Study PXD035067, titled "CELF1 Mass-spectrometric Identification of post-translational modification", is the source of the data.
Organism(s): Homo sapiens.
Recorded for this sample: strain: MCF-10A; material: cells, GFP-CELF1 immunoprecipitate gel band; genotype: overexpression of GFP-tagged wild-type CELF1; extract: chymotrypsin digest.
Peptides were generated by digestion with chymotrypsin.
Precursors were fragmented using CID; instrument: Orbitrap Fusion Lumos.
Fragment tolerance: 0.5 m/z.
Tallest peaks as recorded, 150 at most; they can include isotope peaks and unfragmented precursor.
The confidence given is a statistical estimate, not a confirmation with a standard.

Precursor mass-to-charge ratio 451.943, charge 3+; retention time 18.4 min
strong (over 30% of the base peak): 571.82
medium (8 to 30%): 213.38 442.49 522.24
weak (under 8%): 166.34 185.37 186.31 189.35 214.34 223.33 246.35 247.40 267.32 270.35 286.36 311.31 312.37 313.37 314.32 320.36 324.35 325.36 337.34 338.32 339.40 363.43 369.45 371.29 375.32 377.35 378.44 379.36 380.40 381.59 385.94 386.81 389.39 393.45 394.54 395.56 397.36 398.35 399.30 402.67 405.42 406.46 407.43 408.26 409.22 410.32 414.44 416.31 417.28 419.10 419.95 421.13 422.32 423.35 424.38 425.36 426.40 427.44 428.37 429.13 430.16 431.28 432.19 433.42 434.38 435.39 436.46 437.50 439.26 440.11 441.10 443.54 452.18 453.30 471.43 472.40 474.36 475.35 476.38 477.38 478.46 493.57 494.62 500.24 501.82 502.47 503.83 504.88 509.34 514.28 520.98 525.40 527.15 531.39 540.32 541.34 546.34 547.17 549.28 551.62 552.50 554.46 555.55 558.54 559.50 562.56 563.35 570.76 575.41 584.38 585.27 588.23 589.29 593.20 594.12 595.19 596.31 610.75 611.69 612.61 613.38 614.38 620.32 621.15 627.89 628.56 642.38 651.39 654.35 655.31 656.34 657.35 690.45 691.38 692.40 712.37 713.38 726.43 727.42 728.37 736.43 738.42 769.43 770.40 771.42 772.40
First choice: VLVGGSTRIPKVQ
How sure: 99%
Modified residues: none | Chemical formula: C60H108N18O17 | Theoretical neutral mass: 1352.8140 Da | Precursor neutral mass: 1352.807 Da | Termini: one end was not made by the enzyme | Stretches of unproven order: S6-R8, P10-Q13
Annotation:
y_9^2: 493.57
y_10^2: 522.24
y_11^2: 571.82
y_12^2: 627.89
b_2: 213.38
b_5: 426.40
b_8: 770.40
b_9^2: 442.49
b_8 iso1: 771.42